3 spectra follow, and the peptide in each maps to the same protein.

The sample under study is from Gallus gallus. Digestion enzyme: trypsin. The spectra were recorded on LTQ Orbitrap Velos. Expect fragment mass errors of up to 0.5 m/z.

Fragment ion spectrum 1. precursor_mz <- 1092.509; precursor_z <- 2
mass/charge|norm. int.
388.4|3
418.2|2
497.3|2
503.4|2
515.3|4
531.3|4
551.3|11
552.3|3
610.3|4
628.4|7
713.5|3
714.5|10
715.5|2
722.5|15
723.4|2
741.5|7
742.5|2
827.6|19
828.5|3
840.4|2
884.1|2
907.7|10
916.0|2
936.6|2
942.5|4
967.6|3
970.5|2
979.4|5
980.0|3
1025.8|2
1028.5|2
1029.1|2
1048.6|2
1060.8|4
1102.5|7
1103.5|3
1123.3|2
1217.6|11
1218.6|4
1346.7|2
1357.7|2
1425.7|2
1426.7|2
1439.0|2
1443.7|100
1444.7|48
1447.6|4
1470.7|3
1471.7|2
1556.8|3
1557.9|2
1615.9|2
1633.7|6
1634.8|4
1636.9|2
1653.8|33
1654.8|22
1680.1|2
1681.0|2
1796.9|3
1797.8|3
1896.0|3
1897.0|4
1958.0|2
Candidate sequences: {"IISGC[Carbamidomethyl]PLPEDC[Carbamidomethyl]DLYYVNR": "99%"}
Ions assigned: 388.4 y3, 531.3 b5, 551.3 y4, 552.3 y4 iso1, 610.3 b6-18, 628.4 b6, 714.5 y5, 715.5 y5 iso1, 722.5 y11^2, 741.5 b7, 742.5 b7 iso1, 827.6 y6 or y13^2, 907.7 y14^2, 942.5 y7, 967.6 b9, 979.4 y16^2, 1102.5 y8, 1103.5 y8 iso1, 1217.6 y9, 1218.6 y9 iso1, 1346.7 y10, 1357.7 b12, 1425.7 y11-18, 1443.7 y11, 1444.7 y11 iso1, 1470.7 b13, 1471.7 b13 iso1, 1556.8 y12, 1557.9 y12 iso1, 1633.7 b14, 1634.8 b14 iso1, 1653.8 y13, 1654.8 y13 iso1, 1796.9 b15, 1797.8 b15 iso1, 1896.0 b16, 1897.0 b16 iso1

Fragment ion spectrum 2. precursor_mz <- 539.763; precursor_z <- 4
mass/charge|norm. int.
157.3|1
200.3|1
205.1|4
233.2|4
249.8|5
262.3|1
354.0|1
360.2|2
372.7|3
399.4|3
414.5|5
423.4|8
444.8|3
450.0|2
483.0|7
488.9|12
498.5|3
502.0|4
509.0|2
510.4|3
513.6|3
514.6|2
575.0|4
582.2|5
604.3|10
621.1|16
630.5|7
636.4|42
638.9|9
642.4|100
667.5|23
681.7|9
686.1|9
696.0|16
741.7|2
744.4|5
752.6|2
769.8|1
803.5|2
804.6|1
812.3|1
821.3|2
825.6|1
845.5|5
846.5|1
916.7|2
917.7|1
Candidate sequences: {"TMNSLKQLYTMTMDVHSR": "99%"}
Ions assigned: 205.1 a2, 233.2 b2, 249.8 y4^2, 372.7 y6^2, 399.4 y3, 423.4 y7^2, 488.9 y8^2 or y12-18^3, 498.5 y4, 604.3 y15^3, 621.1 y10^2, 636.4 y16-18^3, 642.4 y16^3, 686.1 y17^3, 741.7 y12^2, 744.4 y6, 803.5 b7, 804.6 b7 iso1, 845.5 y7, 846.5 y7 iso1, 916.7 b8, 917.7 b8 iso1

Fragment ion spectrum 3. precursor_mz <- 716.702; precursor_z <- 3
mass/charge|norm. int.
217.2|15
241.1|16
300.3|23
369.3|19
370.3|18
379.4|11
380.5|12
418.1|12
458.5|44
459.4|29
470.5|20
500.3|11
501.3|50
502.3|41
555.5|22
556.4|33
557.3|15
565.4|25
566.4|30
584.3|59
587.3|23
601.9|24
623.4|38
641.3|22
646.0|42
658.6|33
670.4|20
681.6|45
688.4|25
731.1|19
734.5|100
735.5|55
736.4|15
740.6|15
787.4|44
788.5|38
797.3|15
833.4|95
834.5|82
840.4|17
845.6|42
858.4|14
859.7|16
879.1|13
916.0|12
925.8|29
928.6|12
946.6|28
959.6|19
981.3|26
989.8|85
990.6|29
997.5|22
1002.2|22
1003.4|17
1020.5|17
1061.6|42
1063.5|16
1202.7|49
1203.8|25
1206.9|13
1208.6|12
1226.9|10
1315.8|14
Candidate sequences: {"AVEEQMVATKDIVM[Oxidation]EPTIK": "99%"}
Ions assigned: 300.3 b3, 458.5 y4, 601.9 b11^2, 646.0 y11^2, 658.6 b12^2, 670.4 b6-18, 681.6 y12^2, 688.4 b6, 731.1 y13^2, 734.5 y6, 735.5 y6 iso1, 787.4 b7, 833.4 y7, 840.4 b8-18, 858.4 b8, 928.6 y8-18, 946.6 y8, 959.6 b9, 989.8 y17^2, 1061.6 y9, 1202.7 b11, 1203.8 b11 iso1, 1315.8 b12

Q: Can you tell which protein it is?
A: RNA cytidine acetyltransferase (NAT10, A0A8V1A820).

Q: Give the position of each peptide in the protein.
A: TMNSLKQLYTMTMDVHSR (153-170), IISGCPLPEDCDLYYVNR (495-512), AVEEQMVATKDIVMEPTIK (912-930).

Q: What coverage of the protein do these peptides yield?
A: The protein has 1019 residues and they cover 55 of them (5%).